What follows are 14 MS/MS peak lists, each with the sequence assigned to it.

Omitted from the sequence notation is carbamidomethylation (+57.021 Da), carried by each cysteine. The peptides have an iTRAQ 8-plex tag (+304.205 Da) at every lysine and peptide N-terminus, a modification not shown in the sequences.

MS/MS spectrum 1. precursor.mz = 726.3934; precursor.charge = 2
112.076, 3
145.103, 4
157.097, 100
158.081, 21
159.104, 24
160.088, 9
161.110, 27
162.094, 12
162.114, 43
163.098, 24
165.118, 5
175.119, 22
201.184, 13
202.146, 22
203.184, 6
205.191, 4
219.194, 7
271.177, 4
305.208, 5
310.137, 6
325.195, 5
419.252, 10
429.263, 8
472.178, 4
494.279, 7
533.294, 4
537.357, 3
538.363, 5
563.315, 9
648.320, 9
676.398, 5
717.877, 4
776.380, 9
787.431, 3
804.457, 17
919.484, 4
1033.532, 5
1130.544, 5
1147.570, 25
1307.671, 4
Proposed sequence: NNDQISTSLR (very strong, 99%)
Mods: only the fixed ones
Precursor error: +2.7 ppm
Backbone bonds with an ion: 6 of 9
Ions assigned:
| m/z | ion |
|---|---|
| 175.119 | y1+ |
| 563.315 | y5+ |
| 676.398 | y6+ |
| 804.457 | y7+ |
| 919.484 | y8+ |
| 1033.532 | y9+ |
| 419.252 | b1+ |
| 533.294 | b2+ |
| 648.320 | b3+ |
| 776.380 | b4+ |
| 271.177 | y2-NH3+ |
| 787.431 | y7-NH3+ |
| 1147.570 | b8-NH3+ |
| 717.877 | prec-NH3++ |

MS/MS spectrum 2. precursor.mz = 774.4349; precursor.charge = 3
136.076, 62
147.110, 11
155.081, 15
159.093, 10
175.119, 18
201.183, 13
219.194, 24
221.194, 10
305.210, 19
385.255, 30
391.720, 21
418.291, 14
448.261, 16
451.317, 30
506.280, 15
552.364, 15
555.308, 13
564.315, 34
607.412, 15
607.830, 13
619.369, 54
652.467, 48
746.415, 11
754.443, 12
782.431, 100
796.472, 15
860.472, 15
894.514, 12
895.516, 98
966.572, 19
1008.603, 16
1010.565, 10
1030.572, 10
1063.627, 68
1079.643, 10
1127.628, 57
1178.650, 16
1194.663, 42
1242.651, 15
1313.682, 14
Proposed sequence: GGSLYLIADPGLNTLM(+15.99)PLR (very strong, 99%)
Mods: oxidation on M16
Precursor error: +2.6 ppm
Backbone bonds with an ion: 12 of 18
Ions assigned:
| m/z | ion |
|---|---|
| 175.119 | y1+ |
| 385.255 | y3+ |
| 746.415 | y6+ |
| 860.472 | y7+ |
| 1030.572 | y9+ |
| 1127.628 | y10+ |
| 564.315 | y10++ |
| 1242.651 | y11+ |
| 1313.682 | y12+ |
| 506.280 | b3+ |
| 619.369 | b4+ |
| 782.431 | b5+ |
| 895.516 | b6+ |
| 1008.603 | b7+ |
| 1079.643 | b8+ |
| 1194.663 | b9+ |
| 796.472 | y7-CH4SO+ |
| 966.572 | y9-CH4SO+ |
| 1063.627 | y10-CH4SO+ |
| 555.308 | y10-H2O++ |
| 1178.650 | y11-CH4SO+ |
| 754.443 | a5+ |
| 155.081 | PG internal |
| 136.076 | Imm-Y |
| 305.210 | tag ion |

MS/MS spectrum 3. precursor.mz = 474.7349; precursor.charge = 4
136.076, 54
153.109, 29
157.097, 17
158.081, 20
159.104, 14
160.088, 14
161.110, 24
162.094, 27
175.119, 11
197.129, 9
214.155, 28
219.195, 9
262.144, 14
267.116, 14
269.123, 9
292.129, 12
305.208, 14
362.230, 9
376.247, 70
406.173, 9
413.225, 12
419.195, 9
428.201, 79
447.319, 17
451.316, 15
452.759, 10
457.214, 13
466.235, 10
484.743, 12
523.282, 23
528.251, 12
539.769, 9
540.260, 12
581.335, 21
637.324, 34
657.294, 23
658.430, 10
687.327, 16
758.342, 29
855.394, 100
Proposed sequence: AM(+15.99)NYQIPTEDTHR (very strong, 99%)
Mods: oxidation on M2
Precursor error: -2.4 ppm
Backbone bonds with an ion: 10 of 12
Ions assigned:
| m/z | ion |
|---|---|
| 175.119 | y1+ |
| 413.225 | y3+ |
| 528.251 | y4+ |
| 657.294 | y5+ |
| 758.342 | y6+ |
| 855.394 | y7+ |
| 428.201 | y7++ |
| 484.743 | y8++ |
| 687.327 | y11++ |
| 376.247 | b1+ |
| 523.282 | b2+ |
| 637.324 | b3+ |
| 419.195 | y7-H2O++ |
| 539.769 | y9-H2O++ |
| 540.260 | y9-NH3++ |
| 292.129 | YQ internal |
| 406.173 | NYQ internal |
| 136.076 | Imm-Y |

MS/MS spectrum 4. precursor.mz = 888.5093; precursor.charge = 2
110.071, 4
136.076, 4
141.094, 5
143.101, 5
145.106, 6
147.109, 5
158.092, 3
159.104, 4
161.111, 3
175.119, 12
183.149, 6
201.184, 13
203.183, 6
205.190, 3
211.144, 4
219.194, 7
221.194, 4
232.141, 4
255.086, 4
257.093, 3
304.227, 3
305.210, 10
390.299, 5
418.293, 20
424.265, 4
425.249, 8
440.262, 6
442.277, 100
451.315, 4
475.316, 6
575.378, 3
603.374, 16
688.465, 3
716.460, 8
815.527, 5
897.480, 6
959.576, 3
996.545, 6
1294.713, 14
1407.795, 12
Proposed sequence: IGQIVSGIM(+15.99)DPLGR (very strong, 99%)
Mods: oxidation on M9
Precursor error: +6.9 ppm
Backbone bonds with an ion: 9 of 13
Ions assigned:
| m/z | ion |
|---|---|
| 175.119 | y1+ |
| 232.141 | y2+ |
| 442.277 | y4+ |
| 418.293 | b1+ |
| 475.316 | b2+ |
| 603.374 | b3+ |
| 716.460 | b4+ |
| 815.527 | b5+ |
| 959.576 | b7+ |
| 158.092 | y1-NH3+ |
| 424.265 | y4-H2O+ |
| 425.249 | y4-NH3+ |
| 897.480 | y9-CH4SO+ |
| 996.545 | y10-CH4SO+ |
| 1294.713 | y13-CH4SO+ |
| 390.299 | a1+ |
| 575.378 | a3+ |
| 688.465 | a4+ |
| 183.149 | PL-CO internal |
| 211.144 | PL internal |
| 305.210 | tag ion |

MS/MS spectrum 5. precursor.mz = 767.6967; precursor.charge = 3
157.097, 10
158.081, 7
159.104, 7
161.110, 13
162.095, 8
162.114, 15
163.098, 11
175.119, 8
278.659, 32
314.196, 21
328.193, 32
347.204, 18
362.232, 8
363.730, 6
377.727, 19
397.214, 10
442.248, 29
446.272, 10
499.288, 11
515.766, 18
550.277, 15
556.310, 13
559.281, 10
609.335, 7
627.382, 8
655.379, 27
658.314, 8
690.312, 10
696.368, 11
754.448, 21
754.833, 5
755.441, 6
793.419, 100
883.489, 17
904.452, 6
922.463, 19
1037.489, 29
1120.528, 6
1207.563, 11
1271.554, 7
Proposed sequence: GHGVVEM(+15.99)SM(+15.99)DEPSYVATR (very strong, 99%)
Mods: oxidation on M7 and oxidation on M9
Precursor error: -1.6 ppm
Backbone bonds with an ion: 16 of 17
Ions assigned:
| m/z | ion |
|---|---|
| 175.119 | y1+ |
| 347.204 | y3+ |
| 446.272 | y4+ |
| 609.335 | y5+ |
| 696.368 | y6+ |
| 793.419 | y7+ |
| 397.214 | y7++ |
| 922.463 | y8+ |
| 1037.489 | y9+ |
| 1271.554 | y11+ |
| 362.232 | b1+ |
| 499.288 | b2+ |
| 556.310 | b3+ |
| 278.659 | b3++ |
| 655.379 | b4+ |
| 328.193 | b4++ |
| 754.448 | b5+ |
| 377.727 | b5++ |
| 883.489 | b6+ |
| 442.248 | b6++ |
| 515.766 | b7++ |
| 559.281 | b8++ |
| 690.312 | b10++ |
| 754.833 | b11++ |
| 904.452 | y8-H2O+ |
| 1120.528 | y10-CH4SO+ |
| 550.277 | b8-H2O++ |
| 627.382 | a4+ |
| 157.097 | GV internal |

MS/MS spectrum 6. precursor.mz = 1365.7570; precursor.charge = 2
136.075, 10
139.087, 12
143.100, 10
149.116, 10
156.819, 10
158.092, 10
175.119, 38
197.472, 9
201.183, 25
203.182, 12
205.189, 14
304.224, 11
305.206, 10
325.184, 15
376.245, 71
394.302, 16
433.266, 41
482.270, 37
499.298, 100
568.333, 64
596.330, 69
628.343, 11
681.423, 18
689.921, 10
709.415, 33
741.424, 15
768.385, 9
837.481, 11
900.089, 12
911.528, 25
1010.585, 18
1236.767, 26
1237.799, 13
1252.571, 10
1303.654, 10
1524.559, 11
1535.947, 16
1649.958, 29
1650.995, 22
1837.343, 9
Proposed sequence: AGYIQEDNGLELLVGILEPVQR (very strong, 99%)
Mods: only the fixed ones
Precursor error: +3.2 ppm
Backbone bonds with an ion: 13 of 21
Ions assigned:
| m/z | ion |
|---|---|
| 175.119 | y1+ |
| 499.298 | y4+ |
| 628.343 | y5+ |
| 741.424 | y6+ |
| 911.528 | y8+ |
| 1010.585 | y9+ |
| 1236.767 | y11+ |
| 1649.958 | y15+ |
| 376.245 | b1+ |
| 433.266 | b2+ |
| 596.330 | b3+ |
| 709.415 | b4+ |
| 837.481 | b5+ |
| 158.092 | y1-NH3+ |
| 482.270 | y4-NH3+ |
| 568.333 | a3+ |
| 681.423 | a4+ |
| 325.184 | PVQ internal |
| 136.075 | Imm-Y |

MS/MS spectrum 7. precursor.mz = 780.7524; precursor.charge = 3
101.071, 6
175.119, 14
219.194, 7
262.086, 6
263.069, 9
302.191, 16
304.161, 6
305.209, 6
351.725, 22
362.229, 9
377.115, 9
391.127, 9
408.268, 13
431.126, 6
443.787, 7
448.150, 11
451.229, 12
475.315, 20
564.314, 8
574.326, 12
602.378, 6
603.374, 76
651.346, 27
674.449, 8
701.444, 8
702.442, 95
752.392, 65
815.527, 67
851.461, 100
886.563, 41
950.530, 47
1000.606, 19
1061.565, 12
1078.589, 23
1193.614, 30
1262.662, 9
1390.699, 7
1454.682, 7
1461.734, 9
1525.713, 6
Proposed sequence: GLQVIANM(+15.99)DQVVTSLFER (very strong, 99%)
Mods: oxidation on M8
Precursor error: -4.6 ppm
Backbone bonds with an ion: 17 of 17
Ions assigned:
| m/z | ion |
|---|---|
| 175.119 | y1+ |
| 304.161 | y2+ |
| 451.229 | y3+ |
| 564.314 | y4+ |
| 651.346 | y5+ |
| 752.392 | y6+ |
| 851.461 | y7+ |
| 950.530 | y8+ |
| 1078.589 | y9+ |
| 1193.614 | y10+ |
| 1454.682 | y12+ |
| 1525.713 | y13+ |
| 362.229 | b1+ |
| 475.315 | b2+ |
| 603.374 | b3+ |
| 702.442 | b4+ |
| 815.527 | b5+ |
| 886.563 | b6+ |
| 1000.606 | b7+ |
| 1262.662 | b9+ |
| 1061.565 | y9-NH3+ |
| 1390.699 | y12-CH4SO+ |
| 1461.734 | y13-CH4SO+ |
| 674.449 | a4+ |
| 262.086 | NM(+15.99) internal |
| 263.069 | M(+15.99)D internal |
| 391.127 | M(+15.99)DQ internal |
| 448.150 | ANM(+15.99)D internal |
| 101.071 | Imm-Q |

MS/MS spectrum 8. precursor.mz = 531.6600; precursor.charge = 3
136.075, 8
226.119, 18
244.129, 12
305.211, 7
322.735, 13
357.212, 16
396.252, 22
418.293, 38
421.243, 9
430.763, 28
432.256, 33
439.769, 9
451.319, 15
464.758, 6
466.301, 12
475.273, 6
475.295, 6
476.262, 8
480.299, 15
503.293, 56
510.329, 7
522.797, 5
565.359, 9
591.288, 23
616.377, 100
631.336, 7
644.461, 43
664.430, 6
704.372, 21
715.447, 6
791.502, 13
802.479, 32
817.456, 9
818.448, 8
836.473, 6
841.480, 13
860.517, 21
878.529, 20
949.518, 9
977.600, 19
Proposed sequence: LILM(+15.99)SVIAGTVR (very strong, 99%)
Mods: oxidation on M4
Precursor error: -3.5 ppm
Backbone bonds with an ion: 7 of 11
Ions assigned:
| m/z | ion |
|---|---|
| 432.256 | y4+ |
| 503.293 | y5+ |
| 616.377 | y6+ |
| 715.447 | y7+ |
| 802.479 | y8+ |
| 949.518 | y9+ |
| 418.293 | b1+ |
| 644.461 | b3+ |
| 791.502 | b4+ |
| 878.529 | b5+ |
| 977.600 | b6+ |
| 522.797 | y10-H2O++ |
| 860.517 | b5-H2O+ |
| 510.329 | prec-CH4SO+++ |
| 305.211 | tag ion |

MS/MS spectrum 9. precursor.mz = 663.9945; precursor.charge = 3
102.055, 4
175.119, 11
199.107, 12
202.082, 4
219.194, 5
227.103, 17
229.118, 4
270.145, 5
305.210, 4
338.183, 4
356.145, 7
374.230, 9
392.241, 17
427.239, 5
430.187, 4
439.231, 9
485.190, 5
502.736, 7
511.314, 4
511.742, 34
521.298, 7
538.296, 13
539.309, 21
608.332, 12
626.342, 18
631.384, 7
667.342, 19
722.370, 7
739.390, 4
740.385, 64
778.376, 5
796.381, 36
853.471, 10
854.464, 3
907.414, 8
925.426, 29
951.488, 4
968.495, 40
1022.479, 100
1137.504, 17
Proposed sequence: SFSNLDPEEEVTYR (very strong, 99%)
Mods: only the fixed ones
Precursor error: -0.9 ppm
Backbone bonds with an ion: 13 of 13
Ions assigned:
| m/z | ion |
|---|---|
| 175.119 | y1+ |
| 338.183 | y2+ |
| 439.231 | y3+ |
| 538.296 | y4+ |
| 667.342 | y5+ |
| 796.381 | y6+ |
| 925.426 | y7+ |
| 1022.479 | y8+ |
| 511.742 | y8++ |
| 1137.504 | y9+ |
| 392.241 | b1+ |
| 539.309 | b2+ |
| 626.342 | b3+ |
| 740.385 | b4+ |
| 853.471 | b5+ |
| 968.495 | b6+ |
| 778.376 | y6-H2O+ |
| 907.414 | y7-H2O+ |
| 502.736 | y8-H2O++ |
| 521.298 | b2-H2O+ |
| 608.332 | b3-H2O+ |
| 722.370 | b4-H2O+ |
| 511.314 | a2+ |
| 199.107 | PE-CO internal |
| 202.082 | SN internal |
| 227.103 | PE internal |
| 229.118 | LD internal |
| 356.145 | PEE internal |
| 485.190 | PEEE internal |
| 102.055 | Imm-E |
| 305.210 | tag ion |

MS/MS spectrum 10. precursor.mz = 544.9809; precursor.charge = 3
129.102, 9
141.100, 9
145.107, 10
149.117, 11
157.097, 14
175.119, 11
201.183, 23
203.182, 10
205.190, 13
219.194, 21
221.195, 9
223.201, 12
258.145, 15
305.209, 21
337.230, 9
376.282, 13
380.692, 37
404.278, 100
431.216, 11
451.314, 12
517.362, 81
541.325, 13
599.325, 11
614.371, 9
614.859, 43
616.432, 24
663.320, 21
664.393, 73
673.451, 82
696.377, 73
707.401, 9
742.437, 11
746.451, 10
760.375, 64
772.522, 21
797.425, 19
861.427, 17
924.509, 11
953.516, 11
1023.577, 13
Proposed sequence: VLVGVTPNQM(+15.99)VR (very strong, 99%)
Mods: oxidation on M10
Precursor error: -7.8 ppm
Backbone bonds with an ion: 8 of 11
Ions assigned:
| m/z | ion |
|---|---|
| 175.119 | y1+ |
| 663.320 | y5+ |
| 760.375 | y6+ |
| 380.692 | y6++ |
| 861.427 | y7+ |
| 431.216 | y7++ |
| 404.278 | b1+ |
| 517.362 | b2+ |
| 616.432 | b3+ |
| 673.451 | b4+ |
| 772.522 | b5+ |
| 599.325 | y5-CH4SO+ |
| 696.377 | y6-CH4SO+ |
| 797.425 | y7-CH4SO+ |
| 953.516 | y9-CH4SO+ |
| 376.282 | a1+ |
| 129.102 | VG-CO internal |
| 157.097 | VG internal |
| 258.145 | GVT internal |

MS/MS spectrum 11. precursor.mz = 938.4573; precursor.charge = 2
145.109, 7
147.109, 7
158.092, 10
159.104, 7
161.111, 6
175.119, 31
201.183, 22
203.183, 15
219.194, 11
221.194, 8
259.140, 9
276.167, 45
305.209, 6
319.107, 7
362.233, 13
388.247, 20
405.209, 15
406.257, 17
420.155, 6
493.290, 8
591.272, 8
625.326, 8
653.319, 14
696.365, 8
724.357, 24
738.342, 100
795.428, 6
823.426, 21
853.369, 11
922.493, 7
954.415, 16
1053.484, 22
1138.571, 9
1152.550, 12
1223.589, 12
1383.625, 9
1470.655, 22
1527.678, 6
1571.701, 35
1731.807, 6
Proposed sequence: TSCAVVTDFGEETR (very strong, 99%)
Mods: only the fixed ones
Precursor error: +0.7 ppm
Backbone bonds with an ion: 12 of 13
Ions assigned:
| m/z | ion |
|---|---|
| 175.119 | y1+ |
| 276.167 | y2+ |
| 405.209 | y3+ |
| 591.272 | y5+ |
| 738.342 | y6+ |
| 853.369 | y7+ |
| 954.415 | y8+ |
| 1053.484 | y9+ |
| 1152.550 | y10+ |
| 1223.589 | y11+ |
| 1383.625 | y12+ |
| 1470.655 | y13+ |
| 406.257 | b1+ |
| 493.290 | b2+ |
| 653.319 | b3+ |
| 724.357 | b4+ |
| 823.426 | b5+ |
| 922.493 | b6+ |
| 1138.571 | b8+ |
| 158.092 | y1-NH3+ |
| 259.140 | y2-NH3+ |
| 625.326 | a3+ |
| 696.365 | a4+ |
| 795.428 | a5+ |
| 319.107 | SCA internal |

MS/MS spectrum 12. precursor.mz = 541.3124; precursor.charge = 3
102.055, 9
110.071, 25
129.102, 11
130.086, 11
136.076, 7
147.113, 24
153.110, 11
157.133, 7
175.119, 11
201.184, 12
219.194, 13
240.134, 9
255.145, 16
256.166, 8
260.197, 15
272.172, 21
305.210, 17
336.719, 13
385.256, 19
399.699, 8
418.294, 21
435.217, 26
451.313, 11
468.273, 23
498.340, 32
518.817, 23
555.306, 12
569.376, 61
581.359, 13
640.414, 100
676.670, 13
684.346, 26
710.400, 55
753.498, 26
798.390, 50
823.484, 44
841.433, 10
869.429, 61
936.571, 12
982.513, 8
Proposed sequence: YSENALAALIPR (very strong, 99%)
Mods: only the fixed ones
Precursor error: +0.7 ppm
Backbone bonds with an ion: 11 of 11
Ions assigned:
| m/z | ion |
|---|---|
| 175.119 | y1+ |
| 272.172 | y2+ |
| 385.256 | y3+ |
| 498.340 | y4+ |
| 569.376 | y5+ |
| 640.414 | y6+ |
| 753.498 | y7+ |
| 468.273 | b1+ |
| 555.306 | b2+ |
| 684.346 | b3+ |
| 798.390 | b4+ |
| 869.429 | b5+ |
| 982.513 | b6+ |
| 255.145 | y2-NH3+ |
| 841.433 | a5+ |
| 256.166 | ALA internal |
| 102.055 | Imm-E |
| 136.076 | Imm-Y |
| 305.210 | tag ion |

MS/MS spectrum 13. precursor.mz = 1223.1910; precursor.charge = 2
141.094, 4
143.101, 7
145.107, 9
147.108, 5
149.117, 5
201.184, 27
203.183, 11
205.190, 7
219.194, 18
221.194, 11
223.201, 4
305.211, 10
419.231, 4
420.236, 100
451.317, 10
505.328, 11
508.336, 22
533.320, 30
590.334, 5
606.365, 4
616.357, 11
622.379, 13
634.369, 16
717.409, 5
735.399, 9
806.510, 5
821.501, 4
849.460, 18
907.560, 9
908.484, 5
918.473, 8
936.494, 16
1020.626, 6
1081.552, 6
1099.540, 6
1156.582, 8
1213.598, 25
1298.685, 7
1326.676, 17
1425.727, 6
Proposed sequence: DLTTNSYGGIVLTALNGK (very strong, 99%)
Mods: only the fixed ones
Precursor error: -2.5 ppm
Backbone bonds with an ion: 15 of 17
Ions assigned:
| m/z | ion |
|---|---|
| 451.317 | y1+ |
| 508.336 | y2+ |
| 622.379 | y3+ |
| 806.510 | y5+ |
| 907.560 | y6+ |
| 1020.626 | y7+ |
| 420.236 | b1+ |
| 533.320 | b2+ |
| 634.369 | b3+ |
| 849.460 | b5+ |
| 936.494 | b6+ |
| 1099.540 | b7+ |
| 1156.582 | b8+ |
| 1213.598 | b9+ |
| 1326.676 | b10+ |
| 1425.727 | b11+ |
| 616.357 | b3-H2O+ |
| 717.409 | b4-H2O+ |
| 918.473 | b6-H2O+ |
| 1081.552 | b7-H2O+ |
| 505.328 | a2+ |
| 606.365 | a3+ |
| 1298.685 | a10+ |
| 305.211 | tag ion |

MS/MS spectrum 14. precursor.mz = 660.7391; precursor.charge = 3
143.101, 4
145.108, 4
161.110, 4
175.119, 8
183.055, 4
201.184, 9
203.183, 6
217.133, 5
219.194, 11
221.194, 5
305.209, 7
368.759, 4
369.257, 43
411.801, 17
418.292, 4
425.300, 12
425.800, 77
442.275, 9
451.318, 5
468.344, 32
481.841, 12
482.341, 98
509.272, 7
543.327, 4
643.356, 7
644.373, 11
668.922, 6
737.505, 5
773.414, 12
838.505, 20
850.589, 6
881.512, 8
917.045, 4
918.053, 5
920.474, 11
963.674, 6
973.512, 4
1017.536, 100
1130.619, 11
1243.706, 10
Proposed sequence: KLLPFETTPLGR (very strong, 99%)
Mods: only the fixed ones
Precursor error: -3.8 ppm
Backbone bonds with an ion: 9 of 11
Ions assigned:
| m/z | ion |
|---|---|
| 175.119 | y1+ |
| 442.275 | y4+ |
| 543.327 | y5+ |
| 644.373 | y6+ |
| 773.414 | y7+ |
| 920.474 | y8+ |
| 1017.536 | y9+ |
| 509.272 | y9++ |
| 1130.619 | y10+ |
| 1243.706 | y11+ |
| 737.505 | b1+ |
| 369.257 | b1++ |
| 850.589 | b2+ |
| 425.800 | b2++ |
| 963.674 | b3+ |
| 482.341 | b3++ |
| 668.922 | b6++ |
| 305.209 | tag ion |

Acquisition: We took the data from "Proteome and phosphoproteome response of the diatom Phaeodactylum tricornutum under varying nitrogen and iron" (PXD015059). Taxonomy: Phaeodactylum tricornutum. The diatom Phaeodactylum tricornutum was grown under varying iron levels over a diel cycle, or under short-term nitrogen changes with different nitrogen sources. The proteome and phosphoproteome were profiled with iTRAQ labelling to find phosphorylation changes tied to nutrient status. Proteins were subjected to digestion with trypsin. Acquired on LTQ Orbitrap Velos.